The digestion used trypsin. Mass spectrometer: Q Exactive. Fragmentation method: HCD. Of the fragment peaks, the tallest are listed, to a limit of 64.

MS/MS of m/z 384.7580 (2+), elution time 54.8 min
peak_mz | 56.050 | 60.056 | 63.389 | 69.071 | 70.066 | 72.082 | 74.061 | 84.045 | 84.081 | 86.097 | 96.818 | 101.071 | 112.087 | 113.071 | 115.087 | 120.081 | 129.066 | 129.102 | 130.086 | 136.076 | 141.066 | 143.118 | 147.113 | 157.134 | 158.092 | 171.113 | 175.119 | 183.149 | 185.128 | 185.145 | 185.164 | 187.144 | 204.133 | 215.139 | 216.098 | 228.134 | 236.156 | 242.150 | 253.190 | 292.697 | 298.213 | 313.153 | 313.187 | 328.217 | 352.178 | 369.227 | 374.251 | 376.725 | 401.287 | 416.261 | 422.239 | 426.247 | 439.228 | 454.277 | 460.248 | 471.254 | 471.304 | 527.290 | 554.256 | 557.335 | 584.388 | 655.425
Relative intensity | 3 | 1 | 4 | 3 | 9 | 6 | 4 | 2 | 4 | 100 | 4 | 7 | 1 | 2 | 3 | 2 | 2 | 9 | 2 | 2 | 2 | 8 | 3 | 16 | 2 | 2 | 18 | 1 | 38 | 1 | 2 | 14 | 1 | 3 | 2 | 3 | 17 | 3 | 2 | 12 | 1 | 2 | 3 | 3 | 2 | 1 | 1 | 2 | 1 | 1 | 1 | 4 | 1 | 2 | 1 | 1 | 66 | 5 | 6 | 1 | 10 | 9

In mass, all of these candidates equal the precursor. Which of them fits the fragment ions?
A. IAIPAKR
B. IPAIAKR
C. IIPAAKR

A. The counts of b and y ions that match are 10 for A, 4 for B and 4 for C.

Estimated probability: 0.98
Matched peaks: Imm-P at 70.066; Imm-K-NH3 at 84.081; Imm-L/I at 86.097; Imm-R-NH3 at 112.087; a(2) at 157.134; y(1)-NH3 at 158.092; y(1) at 175.119; b(2) at 185.128; y(4)^2 at 236.156; y(5)^2 at 292.697; b(3) at 298.213; y(6)^2 at 328.217; y(3) at 374.251; y(4)-NH3 at 454.277; y(4) at 471.304; y(5) at 584.388; y(6) at 655.425
Likely interfering peptide: AGLTGPPR (2+, m/z 384.72): b(2) at 129.066; b(3) at 242.150; y(3) at 369.227; y(4) at 426.247; y(5) at 527.290